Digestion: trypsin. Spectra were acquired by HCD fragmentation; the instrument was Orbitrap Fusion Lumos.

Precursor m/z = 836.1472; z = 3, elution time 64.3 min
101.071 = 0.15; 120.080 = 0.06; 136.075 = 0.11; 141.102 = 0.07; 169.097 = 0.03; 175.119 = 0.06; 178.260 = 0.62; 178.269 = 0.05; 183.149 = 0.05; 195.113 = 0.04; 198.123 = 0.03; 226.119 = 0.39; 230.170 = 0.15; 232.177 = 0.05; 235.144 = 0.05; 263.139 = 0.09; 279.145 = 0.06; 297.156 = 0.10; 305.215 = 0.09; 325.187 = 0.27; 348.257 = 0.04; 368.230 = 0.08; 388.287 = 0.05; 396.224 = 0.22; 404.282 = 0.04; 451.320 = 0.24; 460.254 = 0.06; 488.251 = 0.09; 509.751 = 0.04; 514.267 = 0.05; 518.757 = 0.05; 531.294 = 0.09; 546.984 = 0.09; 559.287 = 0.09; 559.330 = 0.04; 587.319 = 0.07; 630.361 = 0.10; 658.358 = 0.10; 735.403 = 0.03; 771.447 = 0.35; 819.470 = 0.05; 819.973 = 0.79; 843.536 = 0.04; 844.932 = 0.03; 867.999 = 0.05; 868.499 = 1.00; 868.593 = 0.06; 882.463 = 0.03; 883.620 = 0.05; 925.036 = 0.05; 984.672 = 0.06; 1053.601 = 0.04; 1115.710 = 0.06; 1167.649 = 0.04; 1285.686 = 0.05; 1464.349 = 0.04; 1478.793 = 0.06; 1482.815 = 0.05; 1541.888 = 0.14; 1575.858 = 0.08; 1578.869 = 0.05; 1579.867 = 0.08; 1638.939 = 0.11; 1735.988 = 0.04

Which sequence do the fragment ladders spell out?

Neutral mass 2505.420 Da (precursor m/z 836.1472, 3+).

y series (read from the C-terminus; start 19.018, water plus a proton):
y1 451.320: +432.302 = K(+304.21)
y2 883.620: +432.300 = K(+304.21)
y3 984.672: +101.052 = T
y4 1115.710: +131.038 = M
y 1541.888: +426.178 = residues not identified by this step
y 1638.939: +97.051 = P
y 1735.988: +97.049 = P
The gap from the last y ion to the whole peptide (MH+) is 770.44, which corresponds to residues not identified by this step

Start at 1.007 (a proton) and follow the b series from the N-terminus:
b2 169.097: +168.090 = a gap that could be A + P
b3 297.156: +128.059 = Q
b4 396.224: +99.068 = V
b5 559.287: +163.063 = Y
b6 658.358: +99.071 = V
b7 771.447: +113.089 = L/I
b8 868.499: +97.052 = P

What the steps support is {168.090}QVYVLPP{426.178}MTK[+304.2071]K[+304.2071]; they leave the rest open. Each L may be isoleucine.

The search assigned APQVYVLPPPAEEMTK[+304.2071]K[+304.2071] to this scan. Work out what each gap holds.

Gap 168.090 -> AP (168.090)
Gap 426.178 -> PAEE (426.175)
Whole peptide: calculated 2505.416 Da, measured 2505.420.

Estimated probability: 99%
Explained peaks:
mz,ion
451.320,y1
883.620,y2
984.672,y3
1115.710,y4
1541.888,y8
1638.939,y9
819.973,y9 2+
1735.988,y10
925.036,y11 2+
169.097,b2
297.156,b3
396.224,b4
559.287,b5
658.358,b6
771.447,b7
868.499,b8
279.145,b3-H2O
141.102,a2
368.230,a4
531.294,a5
630.361,a6
195.113,internal PP
198.123,internal PQ-CO
226.119,internal PQ
235.144,internal VY-CO
263.139,internal VY
325.187,internal PQV
488.251,internal PQVY
587.319,internal PQVYV
101.071,Imm-Q
136.075,Imm-Y
305.215,tag ion